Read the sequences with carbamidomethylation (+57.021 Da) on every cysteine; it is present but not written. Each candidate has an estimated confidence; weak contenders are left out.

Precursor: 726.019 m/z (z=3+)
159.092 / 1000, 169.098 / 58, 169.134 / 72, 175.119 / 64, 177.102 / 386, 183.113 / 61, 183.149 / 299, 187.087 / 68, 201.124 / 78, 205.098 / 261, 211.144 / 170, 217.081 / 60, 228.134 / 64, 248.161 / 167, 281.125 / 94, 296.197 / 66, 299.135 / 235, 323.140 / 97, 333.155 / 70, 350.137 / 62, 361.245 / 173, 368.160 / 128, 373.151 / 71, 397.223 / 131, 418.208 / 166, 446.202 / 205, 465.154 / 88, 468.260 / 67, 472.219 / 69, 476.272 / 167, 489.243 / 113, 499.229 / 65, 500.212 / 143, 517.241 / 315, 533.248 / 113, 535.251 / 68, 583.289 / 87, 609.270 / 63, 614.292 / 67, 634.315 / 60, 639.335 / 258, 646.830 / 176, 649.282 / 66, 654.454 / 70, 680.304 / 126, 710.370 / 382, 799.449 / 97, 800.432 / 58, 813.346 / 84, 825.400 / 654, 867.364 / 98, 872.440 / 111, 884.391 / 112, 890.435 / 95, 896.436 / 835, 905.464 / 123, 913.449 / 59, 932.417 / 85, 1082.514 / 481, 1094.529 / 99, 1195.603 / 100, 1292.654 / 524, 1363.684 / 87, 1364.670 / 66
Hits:
#1 GFYPSNFAPLWADAYDLTK (0.99)
Molecular formula: C105H142N22O29
Explained intensity: 77%
Bonds covered: 13 of 18
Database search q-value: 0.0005
Protein match: Trehalase (PSYICH_LOCUS11942, A0A9P0D8G7)
Organism: Psylliodes chrysocephalus
Residues the ladder does not order: G1-F2, P4-F7, T18-K19
Explained peaks:
m/z 159.092: W immonium
m/z 169.098: internal AP
m/z 177.102: a2
m/z 183.149: internal PL-CO
m/z 187.087: b2-H2O
m/z 205.098: b2
m/z 211.144: internal PL
m/z 248.161: y2
m/z 281.125: internal PSN-H2O
m/z 299.135: internal PSN
m/z 333.155: internal NFA
m/z 350.137: internal DAY
m/z 361.245: y3
m/z 368.160: b3
m/z 373.151: internal WAD
m/z 397.223: internal PLW
m/z 446.202: internal PSNF
m/z 468.260: internal APLW
m/z 476.272: y4
m/z 517.241: internal PSNFA
m/z 533.248: y9-NH3²⁺
m/z 583.289: internal PLWAD
m/z 614.292: internal PSNFAP
m/z 639.335: y5
m/z 646.830: y11²⁺
m/z 710.370: y6
m/z 825.400: y7
m/z 867.364: b8-NH3
m/z 884.391: b8
m/z 896.436: y8
m/z 1082.514: y9
m/z 1094.529: b10
m/z 1195.603: y10
m/z 1292.654: y11
m/z 1363.684: y12

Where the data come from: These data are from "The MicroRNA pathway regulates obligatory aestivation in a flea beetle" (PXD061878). The analysed material came from Psylliodes chrysocephalus. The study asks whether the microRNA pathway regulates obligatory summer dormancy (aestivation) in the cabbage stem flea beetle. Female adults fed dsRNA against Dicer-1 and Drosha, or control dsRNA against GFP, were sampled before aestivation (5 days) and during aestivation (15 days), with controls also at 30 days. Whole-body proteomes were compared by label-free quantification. Sample details: material: whole body, adult females (pool of 4). Digestion was done with trypsin. The mass spectrometer used was Q Exactive, with HCD as the fragmentation method.